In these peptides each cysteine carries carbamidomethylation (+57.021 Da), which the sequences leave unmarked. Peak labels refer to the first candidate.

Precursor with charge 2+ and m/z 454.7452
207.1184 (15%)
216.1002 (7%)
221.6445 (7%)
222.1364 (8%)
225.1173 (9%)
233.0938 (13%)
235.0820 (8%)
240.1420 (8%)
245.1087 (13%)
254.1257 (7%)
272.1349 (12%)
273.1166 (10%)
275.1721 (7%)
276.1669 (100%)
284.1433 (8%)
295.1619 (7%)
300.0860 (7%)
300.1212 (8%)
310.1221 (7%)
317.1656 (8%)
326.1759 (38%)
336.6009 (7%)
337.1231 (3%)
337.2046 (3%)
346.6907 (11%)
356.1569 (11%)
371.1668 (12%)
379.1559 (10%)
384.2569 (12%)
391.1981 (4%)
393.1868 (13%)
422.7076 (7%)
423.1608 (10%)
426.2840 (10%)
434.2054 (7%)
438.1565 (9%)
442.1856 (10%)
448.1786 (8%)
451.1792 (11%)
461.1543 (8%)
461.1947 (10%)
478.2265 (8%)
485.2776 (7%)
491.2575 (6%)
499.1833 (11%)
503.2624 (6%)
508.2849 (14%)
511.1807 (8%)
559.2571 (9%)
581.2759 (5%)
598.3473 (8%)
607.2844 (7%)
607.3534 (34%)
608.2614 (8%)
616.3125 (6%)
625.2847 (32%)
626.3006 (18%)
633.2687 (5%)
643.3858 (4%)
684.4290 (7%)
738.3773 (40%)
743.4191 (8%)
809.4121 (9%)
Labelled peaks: [(276.17, "y2"), (738.38, "y6"), (625.28, "y5"), (451.18, "int(FSDT)"), (461.19, "y4-17"), (809.41, "y7"), (608.26, "y5-17"), (478.23, "y4"), (607.28, "y5-18"), (391.20, "y3")]
Leading candidate: VAIFSDTR (0.99)
Modified residues: none; Molecular formula: C40H65N11O13; Share of listed intensity explained: 31%; Backbone bonds with an ion: 6 of 7; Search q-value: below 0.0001; Stretches of unproven order: T7-R8

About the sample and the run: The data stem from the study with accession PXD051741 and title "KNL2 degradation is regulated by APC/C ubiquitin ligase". Sample species: Arabidopsis thaliana. Conditions of this sample: extract: IgG bead affinity purification, in-gel tryptic digest. Proteins were proteolysed with trypsin. Instrument for these spectra: maXis.